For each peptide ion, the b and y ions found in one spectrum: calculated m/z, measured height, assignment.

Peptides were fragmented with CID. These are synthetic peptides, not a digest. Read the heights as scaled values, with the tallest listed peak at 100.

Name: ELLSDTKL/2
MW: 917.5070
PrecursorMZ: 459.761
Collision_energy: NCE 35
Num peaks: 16
132.102 7 y1
243.134 15 b2
260.197 20 y2
282.155 1 y5++
338.697 80 y6++
356.218 7 b3
361.245 34 y3
394.213 11 b7++
395.239 2 y7++
443.250 4 b4
476.271 41 y4
558.277 8 b5
563.304 100 y5
659.325 3 b6
676.388 57 y6
787.420 12 b7

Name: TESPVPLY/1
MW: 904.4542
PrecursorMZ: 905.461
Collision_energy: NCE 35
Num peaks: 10
295.165 3 y2
318.130 3 b3
392.218 100 y3
415.182 2 b4
491.286 2 y4
514.251 38 b5
588.339 50 y5
611.304 3 b6
675.371 28 y6
724.388 69 b7

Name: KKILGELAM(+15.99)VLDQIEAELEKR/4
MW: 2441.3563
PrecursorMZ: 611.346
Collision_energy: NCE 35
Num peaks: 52
303.214 6 y2
335.218 1 b6++
370.281 4 b3
373.214 3 y6++
391.760 5 b7++
404.918 3 b11+++
427.279 16 b8++
432.257 2 y3
437.735 2 y7++
448.577 2 y11+++
481.600 2 y12+++
483.365 8 b4
494.277 6 y8++
500.797 23 b9++
523.641 2 b14+++
530.612 25 y13+++
540.387 2 b5
545.341 4 y4
550.331 22 b10++
554.291 26 y14+++
558.306 11 y9++
566.655 2 b15+++
590.334 2 b16+++
591.985 11 y15+++
615.820 23 y10++
654.007 6 y17+++
664.386 3 b12++
669.429 10 b6
671.043 1 b18+++
672.362 59 y11++
674.383 4 y5
691.701 5 y18+++
714.057 1 b19+++
721.896 48 y12++
728.416 6 b13++
729.396 5 y19+++
745.420 7 y6
772.094 8 y20+++
782.513 12 b7
784.958 3 b14++
795.414 100 y13++
830.932 43 y14++
849.479 4 b15++
853.551 10 b8
874.463 6 y7
884.997 2 b16++
887.474 7 y15++
949.519 3 b17++
980.506 3 y17++
987.547 2 y8
1000.586 2 b9
1070.582 5 b19++

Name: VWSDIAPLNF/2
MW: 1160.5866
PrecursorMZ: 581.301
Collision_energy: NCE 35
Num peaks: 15
166.086 5 y1
280.129 5 y2
286.155 1 b2
373.187 2 b3
488.214 4 b4
490.266 99 y4
561.303 85 y5
601.298 64 b5
672.335 100 b6
674.387 3 y6
769.388 1 b7
789.414 7 y7
876.446 2 y8
882.472 11 b8
996.515 25 b9

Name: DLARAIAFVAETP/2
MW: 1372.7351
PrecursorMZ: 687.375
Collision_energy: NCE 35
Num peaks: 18
217.118 3 y2
417.198 5 y4
479.279 2 b9++
514.798 3 b10++
516.266 6 y5
573.319 9 y11++
579.319 18 b11++
629.843 100 b12++
640.378 6 b6
663.335 3 y6
711.415 7 b7
734.372 2 y7
858.483 15 b8
957.552 30 b9
1028.589 5 b10
1145.631 3 y11
1157.631 13 b11
1258.715 16 y12